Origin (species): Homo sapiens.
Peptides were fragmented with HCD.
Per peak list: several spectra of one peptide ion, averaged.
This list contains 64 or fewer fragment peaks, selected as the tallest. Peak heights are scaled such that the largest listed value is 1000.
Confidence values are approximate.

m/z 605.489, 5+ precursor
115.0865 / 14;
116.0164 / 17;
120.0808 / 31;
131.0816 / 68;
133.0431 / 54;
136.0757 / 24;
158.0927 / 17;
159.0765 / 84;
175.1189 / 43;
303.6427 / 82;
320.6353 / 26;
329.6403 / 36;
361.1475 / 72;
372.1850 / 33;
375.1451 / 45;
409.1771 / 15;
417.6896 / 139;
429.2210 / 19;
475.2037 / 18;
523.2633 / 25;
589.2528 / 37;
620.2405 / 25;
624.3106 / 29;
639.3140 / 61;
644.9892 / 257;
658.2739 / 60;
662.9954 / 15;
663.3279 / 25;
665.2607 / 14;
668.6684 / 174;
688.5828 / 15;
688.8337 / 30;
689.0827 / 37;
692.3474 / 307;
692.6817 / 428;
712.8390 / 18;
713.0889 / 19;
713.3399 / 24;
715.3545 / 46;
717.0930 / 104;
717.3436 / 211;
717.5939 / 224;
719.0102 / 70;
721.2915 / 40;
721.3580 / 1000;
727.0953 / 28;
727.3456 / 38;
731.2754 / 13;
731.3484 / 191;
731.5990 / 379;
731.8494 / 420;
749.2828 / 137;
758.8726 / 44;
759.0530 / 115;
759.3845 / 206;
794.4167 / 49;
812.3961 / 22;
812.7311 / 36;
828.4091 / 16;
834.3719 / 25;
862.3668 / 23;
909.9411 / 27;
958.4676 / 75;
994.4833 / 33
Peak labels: 721.3580 y20(3+) | 692.6817 y19(3+)+i | 692.3474 y19(3+) | 644.9892 y17(3+) | 759.3845 y21(3+)+i | 668.6684 y18(3+) | 749.2828 b6 | 759.0530 y21(3+) | 159.0765 b2 | 958.4676 y17-17(2+) | 131.0816 a2 | 133.0431 imm(C(cam)) | 794.4167 y8 | 375.1451 b6(2+) | 758.8726 y14(2+) | 175.1189 y1 | 721.2915 a6 | 589.2528 b5 | 812.7311 y22(3+)+i | 120.0808 imm(F) | 624.3106 y6 | 909.9411 y16-17(2+) | 834.3719 a7 | 523.2633 y5 | 136.0757 imm(Y) | 862.3668 b7 | 812.3961 y22(3+) | 429.2210 b4 | 475.2037 b8(2+) | 158.0927 y1-17 | 828.4091 y15-17(2+) | 731.2754 b6-18
Candidates, best first:
1) TGNRC(cam)C(cam)ISAAPYRGVSC(cam)YRGLTGFGSR (confidence 99%)
PTMs: carbamidomethylation on C5, carbamidomethylation on C6 and carbamidomethylation on C17; Calculated mass: 3022.4072 Da; Intensity explained: 58%; Cleavages seen: 13 of 26; Source protein: Keratin, type II cuticular Hb5 (KRT85, P78386); Location: 28-54; Species: Homo sapiens; Residues the ladder does not order: T1-G2, N3-R4, P11-R13, G14-R19, G20-L21, G23-S26